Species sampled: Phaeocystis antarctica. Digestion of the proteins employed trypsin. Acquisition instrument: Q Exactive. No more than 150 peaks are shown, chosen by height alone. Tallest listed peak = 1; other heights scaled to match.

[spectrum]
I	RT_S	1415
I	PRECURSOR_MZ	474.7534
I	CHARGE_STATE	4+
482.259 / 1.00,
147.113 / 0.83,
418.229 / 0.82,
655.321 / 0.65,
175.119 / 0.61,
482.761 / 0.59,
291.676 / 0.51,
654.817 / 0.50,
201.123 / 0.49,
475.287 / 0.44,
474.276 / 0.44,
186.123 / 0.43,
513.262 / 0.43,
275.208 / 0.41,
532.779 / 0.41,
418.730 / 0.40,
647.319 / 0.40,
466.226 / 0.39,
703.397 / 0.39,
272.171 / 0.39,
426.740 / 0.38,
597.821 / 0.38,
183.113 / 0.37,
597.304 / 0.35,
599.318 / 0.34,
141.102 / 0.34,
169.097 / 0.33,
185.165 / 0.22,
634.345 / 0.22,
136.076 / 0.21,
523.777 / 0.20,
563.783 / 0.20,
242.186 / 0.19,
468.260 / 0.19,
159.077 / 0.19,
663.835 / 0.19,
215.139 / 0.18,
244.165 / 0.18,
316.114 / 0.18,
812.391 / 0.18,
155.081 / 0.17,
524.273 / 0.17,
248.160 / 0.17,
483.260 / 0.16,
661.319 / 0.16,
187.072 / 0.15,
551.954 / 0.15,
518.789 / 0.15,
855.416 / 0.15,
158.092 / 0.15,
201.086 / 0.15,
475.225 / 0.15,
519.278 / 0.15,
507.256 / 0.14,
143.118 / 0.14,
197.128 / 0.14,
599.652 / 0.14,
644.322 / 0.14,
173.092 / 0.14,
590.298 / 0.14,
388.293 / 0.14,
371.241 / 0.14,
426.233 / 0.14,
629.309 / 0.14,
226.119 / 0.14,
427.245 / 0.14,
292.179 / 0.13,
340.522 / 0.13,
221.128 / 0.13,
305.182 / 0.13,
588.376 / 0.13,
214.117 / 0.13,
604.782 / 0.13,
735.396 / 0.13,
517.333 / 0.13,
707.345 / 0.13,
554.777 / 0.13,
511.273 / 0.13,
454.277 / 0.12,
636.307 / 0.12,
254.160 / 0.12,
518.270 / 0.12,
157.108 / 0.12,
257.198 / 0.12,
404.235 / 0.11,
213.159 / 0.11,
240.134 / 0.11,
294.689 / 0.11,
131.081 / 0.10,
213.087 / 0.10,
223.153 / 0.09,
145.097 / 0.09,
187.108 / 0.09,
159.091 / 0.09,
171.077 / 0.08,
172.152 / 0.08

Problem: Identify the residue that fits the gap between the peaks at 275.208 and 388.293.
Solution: Here the gap is 113.085, a match for leucine or isoleucine (L/I) with its residue mass of 113.084.

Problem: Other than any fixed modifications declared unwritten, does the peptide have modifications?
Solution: None.

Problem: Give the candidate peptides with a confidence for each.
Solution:
  RPAGARPEQTEDAEIKK (0.99)

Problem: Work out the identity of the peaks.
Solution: 147.113 = y1, 275.208 = y2, 388.293 = y3, 517.333 = y4, 588.376 = y5, 294.689 = y5++, 703.397 = y6, 644.322 = y11++, 254.160 = b2, 305.182 = b6++, 418.229 = b8++, 482.259 = b9++, 532.779 = b10++, 597.304 = b11++, 654.817 = b12++, 257.198 = y2-H2O, 523.777 = b10-H2O++, 226.119 = PAG internal, 316.114 = EDA internal, 418.730 = b8++ 13C, 482.761 = b9++ 13C, 483.260 = b9++ 13C2, 655.321 = b12++ 13C

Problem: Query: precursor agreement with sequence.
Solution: m/z calculated: 474.7538. Resulting error: -0.8 ppm.